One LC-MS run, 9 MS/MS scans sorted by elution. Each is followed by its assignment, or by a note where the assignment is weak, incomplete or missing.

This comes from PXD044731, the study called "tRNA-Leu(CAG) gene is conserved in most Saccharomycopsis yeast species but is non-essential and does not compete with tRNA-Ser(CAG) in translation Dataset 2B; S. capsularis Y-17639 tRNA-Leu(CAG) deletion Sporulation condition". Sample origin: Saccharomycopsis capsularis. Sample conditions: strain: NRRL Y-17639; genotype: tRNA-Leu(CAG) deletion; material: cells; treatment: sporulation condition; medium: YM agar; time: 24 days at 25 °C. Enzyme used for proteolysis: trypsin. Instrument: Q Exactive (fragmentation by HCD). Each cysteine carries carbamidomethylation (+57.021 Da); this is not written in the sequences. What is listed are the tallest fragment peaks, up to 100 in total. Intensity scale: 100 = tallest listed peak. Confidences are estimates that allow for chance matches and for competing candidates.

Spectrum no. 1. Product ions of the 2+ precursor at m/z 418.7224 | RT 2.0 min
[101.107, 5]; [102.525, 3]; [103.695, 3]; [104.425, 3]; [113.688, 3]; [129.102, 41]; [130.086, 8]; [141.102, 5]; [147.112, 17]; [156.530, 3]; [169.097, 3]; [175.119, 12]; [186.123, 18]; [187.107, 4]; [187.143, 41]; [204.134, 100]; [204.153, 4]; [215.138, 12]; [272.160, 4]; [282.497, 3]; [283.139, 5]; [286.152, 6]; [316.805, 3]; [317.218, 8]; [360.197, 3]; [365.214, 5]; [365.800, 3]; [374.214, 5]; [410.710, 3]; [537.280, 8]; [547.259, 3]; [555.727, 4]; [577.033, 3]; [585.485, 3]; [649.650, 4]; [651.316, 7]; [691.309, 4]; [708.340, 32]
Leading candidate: KGNYAQR (probable, 95%)
Monoisotopic mass: 835.4300 Da
Precursor mass error: +0.2 ppm
Annotation:
ion	m/z
a1	101.107
b2-NH3	169.097
y1	175.119
b2	186.123
b3-NH3	283.139
y2-NH3	286.152
y3	374.214
y4	537.280
y5	651.316
y6-NH3	691.309
y6	708.340

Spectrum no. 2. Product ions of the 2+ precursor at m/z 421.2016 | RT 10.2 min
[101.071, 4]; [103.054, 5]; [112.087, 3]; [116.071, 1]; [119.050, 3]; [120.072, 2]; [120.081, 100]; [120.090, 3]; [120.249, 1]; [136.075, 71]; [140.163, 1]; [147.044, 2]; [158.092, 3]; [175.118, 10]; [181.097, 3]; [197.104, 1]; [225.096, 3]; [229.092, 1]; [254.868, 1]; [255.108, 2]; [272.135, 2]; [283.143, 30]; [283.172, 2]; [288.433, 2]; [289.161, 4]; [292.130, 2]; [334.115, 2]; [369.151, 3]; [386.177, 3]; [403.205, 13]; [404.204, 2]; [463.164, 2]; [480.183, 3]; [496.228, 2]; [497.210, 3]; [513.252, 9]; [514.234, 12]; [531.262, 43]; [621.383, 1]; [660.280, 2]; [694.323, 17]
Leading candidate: no peptide assigned

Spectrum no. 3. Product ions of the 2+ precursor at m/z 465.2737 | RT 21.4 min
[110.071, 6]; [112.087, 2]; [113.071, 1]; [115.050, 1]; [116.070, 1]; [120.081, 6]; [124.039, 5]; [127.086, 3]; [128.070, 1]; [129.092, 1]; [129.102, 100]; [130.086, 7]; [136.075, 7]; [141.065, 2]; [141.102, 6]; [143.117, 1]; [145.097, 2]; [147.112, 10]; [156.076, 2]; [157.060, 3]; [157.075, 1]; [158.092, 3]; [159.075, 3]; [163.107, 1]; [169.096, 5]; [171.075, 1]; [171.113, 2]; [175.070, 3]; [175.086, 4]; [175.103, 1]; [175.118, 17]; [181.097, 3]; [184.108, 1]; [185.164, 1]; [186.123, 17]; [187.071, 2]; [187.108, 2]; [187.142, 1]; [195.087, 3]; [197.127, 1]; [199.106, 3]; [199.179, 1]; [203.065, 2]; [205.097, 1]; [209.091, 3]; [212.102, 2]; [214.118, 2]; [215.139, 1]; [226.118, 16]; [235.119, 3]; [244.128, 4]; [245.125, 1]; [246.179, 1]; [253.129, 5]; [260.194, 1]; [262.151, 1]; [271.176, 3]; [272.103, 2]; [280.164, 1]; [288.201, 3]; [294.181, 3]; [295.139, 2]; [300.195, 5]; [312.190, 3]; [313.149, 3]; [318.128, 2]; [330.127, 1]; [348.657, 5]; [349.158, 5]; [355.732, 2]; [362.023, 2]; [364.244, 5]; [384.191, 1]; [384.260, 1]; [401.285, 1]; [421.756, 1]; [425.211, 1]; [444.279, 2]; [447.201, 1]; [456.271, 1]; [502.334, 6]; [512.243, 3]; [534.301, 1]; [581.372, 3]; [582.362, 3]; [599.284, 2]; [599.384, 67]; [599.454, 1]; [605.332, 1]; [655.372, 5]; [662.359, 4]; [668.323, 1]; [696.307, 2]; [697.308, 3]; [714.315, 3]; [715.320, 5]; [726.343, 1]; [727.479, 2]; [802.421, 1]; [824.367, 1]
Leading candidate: SDKPTLIR (secure, 98%)
Monoisotopic mass: 928.5342 Da
Precursor mass error: -1.4 ppm
Annotation:
ion	m/z
imm. R-NH3	112.087
y1-NH3	158.092
a2	175.070
y1	175.118
b2	203.065
y2-NH3	271.176
y2	288.201
int PTL-H2O	294.181
y5 2+	300.195
int PTL	312.190
b3-H2O	313.149
y6-NH3 2+	355.732
y6 2+	364.244
y3-NH3	384.260
y3	401.285
y7 2+	421.756
precursor-H2O 2+	456.271
y4	502.334
y5-H2O	581.372
y5-NH3	582.362
y5	599.384
y6	727.479

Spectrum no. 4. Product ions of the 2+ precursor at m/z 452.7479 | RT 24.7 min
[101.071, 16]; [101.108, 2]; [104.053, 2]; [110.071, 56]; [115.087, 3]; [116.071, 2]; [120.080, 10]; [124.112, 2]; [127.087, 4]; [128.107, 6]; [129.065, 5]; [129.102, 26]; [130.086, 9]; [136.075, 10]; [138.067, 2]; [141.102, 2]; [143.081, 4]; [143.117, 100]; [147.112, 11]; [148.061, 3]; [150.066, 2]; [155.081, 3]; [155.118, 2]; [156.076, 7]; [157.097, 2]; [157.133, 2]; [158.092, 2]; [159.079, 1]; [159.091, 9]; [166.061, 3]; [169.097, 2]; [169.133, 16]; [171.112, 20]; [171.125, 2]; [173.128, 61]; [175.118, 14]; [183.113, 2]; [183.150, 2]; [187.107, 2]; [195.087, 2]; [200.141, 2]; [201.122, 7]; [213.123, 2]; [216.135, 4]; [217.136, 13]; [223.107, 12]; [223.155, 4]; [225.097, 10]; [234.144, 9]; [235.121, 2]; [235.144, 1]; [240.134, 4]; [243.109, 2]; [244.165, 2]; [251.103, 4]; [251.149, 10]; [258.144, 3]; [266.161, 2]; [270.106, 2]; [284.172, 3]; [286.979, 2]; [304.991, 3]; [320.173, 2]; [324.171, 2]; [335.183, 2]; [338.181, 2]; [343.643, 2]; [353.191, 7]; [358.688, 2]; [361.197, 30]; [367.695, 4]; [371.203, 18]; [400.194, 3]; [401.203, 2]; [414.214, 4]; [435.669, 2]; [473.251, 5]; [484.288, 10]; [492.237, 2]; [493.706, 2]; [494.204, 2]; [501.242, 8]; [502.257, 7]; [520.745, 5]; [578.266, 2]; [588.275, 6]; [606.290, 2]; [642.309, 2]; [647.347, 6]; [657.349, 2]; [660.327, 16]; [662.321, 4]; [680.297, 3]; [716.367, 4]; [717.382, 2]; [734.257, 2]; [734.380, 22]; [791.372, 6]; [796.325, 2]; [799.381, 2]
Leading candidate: GLSYLHSK (probable, 90%)
Monoisotopic mass: 903.4814 Da
Precursor mass error: -0.2 ppm
Annotation:
ion	m/z
imm. K	101.108
imm. H	110.071
y1-H2O	129.102
y1-NH3	130.086
imm. Y	136.075
a2	143.117
y1	147.112
b2	171.112
int LS-CO	173.128
int LS-H2O	183.113
int LS	201.122
y2-H2O	216.135
int SY-CO	223.107
int LH-CO	223.155
int HS	225.097
y2	234.144
b3-H2O	240.134
int SY	251.103
int LH	251.149
b3	258.144
int LHS-H2O	320.173
int LHS	338.181
y3-H2O	353.191
y6-H2O 2+	358.688
y6 2+	367.695
y3	371.203
int YLH	414.214
y4	484.288
int SYLH	501.242
y5	647.347
y6-H2O	716.367
y6	734.380

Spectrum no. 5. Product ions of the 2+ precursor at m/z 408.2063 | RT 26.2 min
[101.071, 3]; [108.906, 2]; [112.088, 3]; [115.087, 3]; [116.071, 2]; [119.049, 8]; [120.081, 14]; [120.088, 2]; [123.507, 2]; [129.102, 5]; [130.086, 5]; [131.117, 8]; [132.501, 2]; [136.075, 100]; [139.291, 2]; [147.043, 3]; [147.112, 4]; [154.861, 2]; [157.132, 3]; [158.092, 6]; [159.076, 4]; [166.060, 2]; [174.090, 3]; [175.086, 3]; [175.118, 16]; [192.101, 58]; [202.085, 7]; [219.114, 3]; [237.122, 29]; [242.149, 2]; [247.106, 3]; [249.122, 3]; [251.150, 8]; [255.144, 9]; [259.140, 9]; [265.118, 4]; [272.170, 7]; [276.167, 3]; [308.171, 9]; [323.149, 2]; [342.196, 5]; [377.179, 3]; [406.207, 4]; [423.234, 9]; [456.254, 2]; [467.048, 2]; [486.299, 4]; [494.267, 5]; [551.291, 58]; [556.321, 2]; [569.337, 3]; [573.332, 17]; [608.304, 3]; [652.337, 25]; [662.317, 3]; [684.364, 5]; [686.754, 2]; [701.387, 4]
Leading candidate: YTGAFTR (secure, 98%)
Monoisotopic mass: 814.3974 Da
Precursor mass error: +0.9 ppm
Annotation:
ion	m/z
imm. R-NH3	112.088
imm. F	120.081
imm. Y	136.075
y1-NH3	158.092
int TG	159.076
y1	175.118
int AF	219.114
a2	237.122
b2-H2O	247.106
int FT	249.122
y2-NH3	259.140
b2	265.118
y2	276.167
int TGAF	377.179
y3-NH3	406.207
y3	423.234
y4	494.267
y5	551.291
y6	652.337

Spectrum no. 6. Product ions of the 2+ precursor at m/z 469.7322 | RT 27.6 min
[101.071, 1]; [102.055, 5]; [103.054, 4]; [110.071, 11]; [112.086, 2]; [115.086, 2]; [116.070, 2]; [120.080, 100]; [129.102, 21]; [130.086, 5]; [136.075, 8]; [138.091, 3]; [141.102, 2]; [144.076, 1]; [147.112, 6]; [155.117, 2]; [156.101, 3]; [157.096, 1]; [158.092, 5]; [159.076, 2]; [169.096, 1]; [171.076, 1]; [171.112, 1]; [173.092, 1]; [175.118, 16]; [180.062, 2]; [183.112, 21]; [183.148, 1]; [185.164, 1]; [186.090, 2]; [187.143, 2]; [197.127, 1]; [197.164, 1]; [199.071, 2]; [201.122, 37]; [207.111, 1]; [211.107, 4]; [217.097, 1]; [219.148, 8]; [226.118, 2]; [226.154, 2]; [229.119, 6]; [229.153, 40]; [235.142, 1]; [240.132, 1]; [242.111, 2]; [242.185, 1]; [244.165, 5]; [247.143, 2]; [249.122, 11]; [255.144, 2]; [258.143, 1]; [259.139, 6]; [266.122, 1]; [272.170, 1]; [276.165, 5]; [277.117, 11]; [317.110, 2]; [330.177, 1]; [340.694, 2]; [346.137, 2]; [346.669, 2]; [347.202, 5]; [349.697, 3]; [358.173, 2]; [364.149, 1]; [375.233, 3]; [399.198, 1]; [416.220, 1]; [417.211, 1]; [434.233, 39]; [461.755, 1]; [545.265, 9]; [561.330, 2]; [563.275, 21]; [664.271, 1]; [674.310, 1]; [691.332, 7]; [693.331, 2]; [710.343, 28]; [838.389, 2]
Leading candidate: EVFESATR (probable, 95%)
Monoisotopic mass: 937.4505 Da
Precursor mass error: -0.7 ppm
Annotation:
ion	m/z
a1	102.055
imm. R-NH3	112.086
imm. F	120.080
y1-NH3	158.092
int SA	159.076
int AT	173.092
y1	175.118
a2	201.122
b2-H2O	211.107
int VF-CO	219.148
b2	229.119
int VF	247.143
int FE-CO	249.122
y2-NH3	259.139
y2	276.165
int FE	277.117
y3-NH3	330.177
int FES-H2O	346.137
y6-H2O 2+	346.669
y3	347.202
b3-H2O	358.173
int FES	364.149
y4-H2O	416.220
y4-NH3	417.211
y4	434.233
y5-H2O	545.265
y5	563.275
y6	710.343

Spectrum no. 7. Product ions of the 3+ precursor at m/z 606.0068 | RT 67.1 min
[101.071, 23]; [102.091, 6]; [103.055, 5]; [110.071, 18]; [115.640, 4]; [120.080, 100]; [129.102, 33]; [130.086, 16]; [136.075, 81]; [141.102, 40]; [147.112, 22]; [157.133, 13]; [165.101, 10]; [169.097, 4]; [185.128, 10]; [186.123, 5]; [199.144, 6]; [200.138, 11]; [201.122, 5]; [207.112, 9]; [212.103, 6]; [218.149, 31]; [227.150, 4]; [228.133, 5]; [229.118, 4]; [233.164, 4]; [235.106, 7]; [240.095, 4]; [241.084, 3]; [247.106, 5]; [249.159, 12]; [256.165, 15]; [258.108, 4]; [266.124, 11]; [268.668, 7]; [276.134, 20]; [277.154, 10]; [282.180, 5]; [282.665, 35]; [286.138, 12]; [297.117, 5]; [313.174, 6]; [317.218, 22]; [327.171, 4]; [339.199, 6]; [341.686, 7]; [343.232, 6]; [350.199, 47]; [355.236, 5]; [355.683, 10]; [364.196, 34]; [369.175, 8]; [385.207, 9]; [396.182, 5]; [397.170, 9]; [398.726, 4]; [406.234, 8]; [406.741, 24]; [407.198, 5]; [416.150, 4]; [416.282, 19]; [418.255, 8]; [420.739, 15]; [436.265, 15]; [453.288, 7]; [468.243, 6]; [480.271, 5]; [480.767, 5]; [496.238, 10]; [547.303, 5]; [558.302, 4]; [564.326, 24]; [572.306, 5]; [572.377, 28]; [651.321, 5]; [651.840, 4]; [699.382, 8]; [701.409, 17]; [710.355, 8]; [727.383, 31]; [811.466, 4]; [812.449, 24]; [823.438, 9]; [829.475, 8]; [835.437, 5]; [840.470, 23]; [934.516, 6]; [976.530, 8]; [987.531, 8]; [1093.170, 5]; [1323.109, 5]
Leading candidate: unknown

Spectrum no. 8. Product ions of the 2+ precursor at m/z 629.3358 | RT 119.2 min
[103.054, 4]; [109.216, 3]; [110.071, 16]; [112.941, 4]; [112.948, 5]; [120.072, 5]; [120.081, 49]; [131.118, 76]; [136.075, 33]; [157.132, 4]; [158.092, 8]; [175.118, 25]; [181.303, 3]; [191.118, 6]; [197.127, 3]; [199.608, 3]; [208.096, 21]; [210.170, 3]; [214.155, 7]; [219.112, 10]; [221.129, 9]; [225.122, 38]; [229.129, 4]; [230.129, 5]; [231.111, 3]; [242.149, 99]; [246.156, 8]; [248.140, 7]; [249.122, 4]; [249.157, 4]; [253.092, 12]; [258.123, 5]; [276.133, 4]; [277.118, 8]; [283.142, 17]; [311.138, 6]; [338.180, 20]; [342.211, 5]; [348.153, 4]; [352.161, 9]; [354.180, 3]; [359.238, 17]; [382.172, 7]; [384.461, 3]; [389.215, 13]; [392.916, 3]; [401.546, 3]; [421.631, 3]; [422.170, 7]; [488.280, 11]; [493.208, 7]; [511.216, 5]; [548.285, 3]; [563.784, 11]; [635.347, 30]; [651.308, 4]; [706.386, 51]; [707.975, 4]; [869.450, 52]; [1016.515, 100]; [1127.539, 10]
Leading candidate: unassigned

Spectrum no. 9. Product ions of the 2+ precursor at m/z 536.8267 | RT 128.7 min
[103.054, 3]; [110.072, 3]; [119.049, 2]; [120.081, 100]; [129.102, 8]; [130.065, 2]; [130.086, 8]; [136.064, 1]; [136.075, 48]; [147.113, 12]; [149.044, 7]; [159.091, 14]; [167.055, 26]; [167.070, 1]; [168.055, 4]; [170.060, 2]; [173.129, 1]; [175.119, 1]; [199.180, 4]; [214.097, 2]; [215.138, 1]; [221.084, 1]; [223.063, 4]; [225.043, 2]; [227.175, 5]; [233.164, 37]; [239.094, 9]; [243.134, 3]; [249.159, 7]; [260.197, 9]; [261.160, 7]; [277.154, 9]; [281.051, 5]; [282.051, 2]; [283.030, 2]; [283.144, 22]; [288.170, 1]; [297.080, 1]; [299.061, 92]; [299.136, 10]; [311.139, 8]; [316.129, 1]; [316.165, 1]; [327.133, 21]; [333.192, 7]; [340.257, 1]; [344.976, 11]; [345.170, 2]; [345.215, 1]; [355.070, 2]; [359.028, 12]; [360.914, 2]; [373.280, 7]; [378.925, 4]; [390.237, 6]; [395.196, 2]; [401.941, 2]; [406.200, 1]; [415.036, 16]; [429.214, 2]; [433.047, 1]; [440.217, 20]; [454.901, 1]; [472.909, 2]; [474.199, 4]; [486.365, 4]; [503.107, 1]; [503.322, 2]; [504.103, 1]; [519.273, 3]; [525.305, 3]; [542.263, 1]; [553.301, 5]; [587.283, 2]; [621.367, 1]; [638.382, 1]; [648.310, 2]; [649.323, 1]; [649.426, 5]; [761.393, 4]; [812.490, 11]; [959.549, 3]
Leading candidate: LFYYLLLK (secure, 98%)
Monoisotopic mass: 1071.6369 Da
Precursor mass error: +1.9 ppm
Annotation:
ion	m/z
imm. F	120.081
y1-H2O	129.102
y1-NH3	130.086
imm. Y	136.075
y1	147.113
a2	233.164
y2	260.197
b2	261.160
int LLL	340.257
y3	373.280
int YLL	390.237
int YYL	440.217
int FYY	474.199
y4	486.365
int YLLL	503.322
int YYLL	553.301
b4	587.283
y5	649.426
y6	812.490
y7	959.549